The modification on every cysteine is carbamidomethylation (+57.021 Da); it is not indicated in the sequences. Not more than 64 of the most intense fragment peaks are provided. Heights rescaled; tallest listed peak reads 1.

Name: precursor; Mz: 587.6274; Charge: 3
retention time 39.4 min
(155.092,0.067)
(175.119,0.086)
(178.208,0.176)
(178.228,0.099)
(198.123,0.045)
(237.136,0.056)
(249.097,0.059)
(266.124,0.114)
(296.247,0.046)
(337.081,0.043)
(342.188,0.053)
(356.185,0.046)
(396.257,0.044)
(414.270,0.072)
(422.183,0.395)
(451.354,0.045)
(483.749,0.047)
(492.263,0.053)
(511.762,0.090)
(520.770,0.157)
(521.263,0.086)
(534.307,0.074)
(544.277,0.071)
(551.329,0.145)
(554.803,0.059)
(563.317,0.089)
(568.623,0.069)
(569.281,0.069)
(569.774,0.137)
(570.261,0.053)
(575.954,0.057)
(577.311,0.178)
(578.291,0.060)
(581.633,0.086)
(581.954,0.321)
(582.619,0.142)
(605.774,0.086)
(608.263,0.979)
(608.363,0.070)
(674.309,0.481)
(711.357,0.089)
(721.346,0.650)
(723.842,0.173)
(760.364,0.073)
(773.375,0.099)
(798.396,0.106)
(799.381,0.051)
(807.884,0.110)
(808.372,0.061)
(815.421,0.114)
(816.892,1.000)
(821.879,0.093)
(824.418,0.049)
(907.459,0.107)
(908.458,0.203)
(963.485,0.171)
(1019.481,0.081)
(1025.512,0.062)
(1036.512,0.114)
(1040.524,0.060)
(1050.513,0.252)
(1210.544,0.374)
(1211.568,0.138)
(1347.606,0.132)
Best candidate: KSVVHCSK[GG]IWSCR (prob. 99%)
Mods: a diglycine remnant of ubiquitin on K8
Elemental formula: C74H121N25O21S2
Calculated mass: 1759.8610 Da
Mass error: -0.4 ppm
Intensity explained: 70%
Backbone bonds with an ion: 11 of 12
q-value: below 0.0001
Neutral mass: 1759.860 Da
Residues whose order the peaks leave open: S11-C12
Peak annotations:
175.119 y1 +R
422.183 y3 +SC
608.263 y4 +W
721.346 y5 +I
963.485 y6 +K[GG]
1050.513 y7 +S
1210.544 y8 +C
605.774 y8²⁺
1347.606 y9 +H
674.309 y9²⁺
723.842 y10²⁺ +V
773.375 y11²⁺ +V
816.892 y12²⁺ +S
414.270 b4
551.329 b5 +H
711.357 b6 +C
356.185 b6²⁺
798.396 b7 +S
1040.524 b8 +K[GG]
520.770 b8²⁺
577.311 b9²⁺ +I
807.884 y12-H2O²⁺
808.372 y12-NH3²⁺
198.123 b2-H2O
396.257 b4-H2O
534.307 b5-NH3
511.762 b8-H2O²⁺
581.633 p-H2O³⁺
581.954 p-NH3³⁺
237.136 int. VH

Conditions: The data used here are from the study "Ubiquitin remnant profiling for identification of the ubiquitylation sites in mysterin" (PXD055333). The origin of the sample is Homo sapiens. Experimental condition: strain: HEK293T; material: cells; genotype: mysterin wild type overexpression; extract: K-ε-GG ubiquitin remnant peptide enrichment. Proteins were proteolysed with trypsin. Spectra were acquired by HCD fragmentation; the instrument was Orbitrap Fusion Lumos.